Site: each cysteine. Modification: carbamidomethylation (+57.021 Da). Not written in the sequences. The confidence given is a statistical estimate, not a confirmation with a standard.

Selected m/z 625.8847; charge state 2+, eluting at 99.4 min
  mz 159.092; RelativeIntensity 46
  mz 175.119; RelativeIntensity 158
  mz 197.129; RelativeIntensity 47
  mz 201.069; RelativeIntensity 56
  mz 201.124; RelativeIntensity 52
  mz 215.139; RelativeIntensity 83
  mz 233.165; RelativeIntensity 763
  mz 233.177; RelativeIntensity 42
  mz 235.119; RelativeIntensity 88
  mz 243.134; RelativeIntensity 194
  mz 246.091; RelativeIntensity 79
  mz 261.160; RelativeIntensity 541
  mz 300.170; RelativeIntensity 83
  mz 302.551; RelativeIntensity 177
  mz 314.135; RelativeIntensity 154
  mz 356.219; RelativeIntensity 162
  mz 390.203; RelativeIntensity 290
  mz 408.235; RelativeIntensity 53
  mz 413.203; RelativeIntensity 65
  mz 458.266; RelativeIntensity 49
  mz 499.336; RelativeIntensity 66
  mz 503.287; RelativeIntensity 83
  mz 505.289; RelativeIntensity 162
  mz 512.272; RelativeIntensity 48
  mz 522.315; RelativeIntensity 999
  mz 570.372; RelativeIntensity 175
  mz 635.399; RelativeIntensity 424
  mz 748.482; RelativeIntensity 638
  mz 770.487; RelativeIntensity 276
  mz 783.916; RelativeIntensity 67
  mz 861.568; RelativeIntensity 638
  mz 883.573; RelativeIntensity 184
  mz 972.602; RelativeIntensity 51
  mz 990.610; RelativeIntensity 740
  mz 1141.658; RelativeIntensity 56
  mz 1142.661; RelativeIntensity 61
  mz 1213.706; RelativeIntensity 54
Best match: FLELLLPHIR (high, 99%)
Mods: none; Formula: C61H99N15O13; Calculated monoisotopic mass: 1249.7547 Da; Error: +0.1 ppm; Matched intensity: 77%; Cleavages seen: 6 of 9; Source protein: NADP-dependent oxidoreductase P1 (KK1_037410, A0A151RFT6); Taxon: Cajanus cajan; Measured neutral mass: 1249.755 Da
Matched peaks: 522.315 is y4, 233.165 is a2, 990.610 is y8, 748.482 is y6, 861.568 is y7, 261.160 is b2, 635.399 is y5, 390.203 is b3, 243.134 is int(LE), 505.289 is y4-NH3, 356.219 is int(LEL), 175.119 is y1, 235.119 is int(PH), 215.139 is int(LE-CO), 503.287 is b4, 408.235 is y3-NH3, 972.602 is y8-H2O

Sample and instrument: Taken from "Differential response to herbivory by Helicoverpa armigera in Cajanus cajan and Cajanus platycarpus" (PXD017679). Origin (species): Cajanus cajan. Experimental condition: material: leaf. The peptides result from digestion with trypsin. What were the spectra measured on? Q Exactive HF.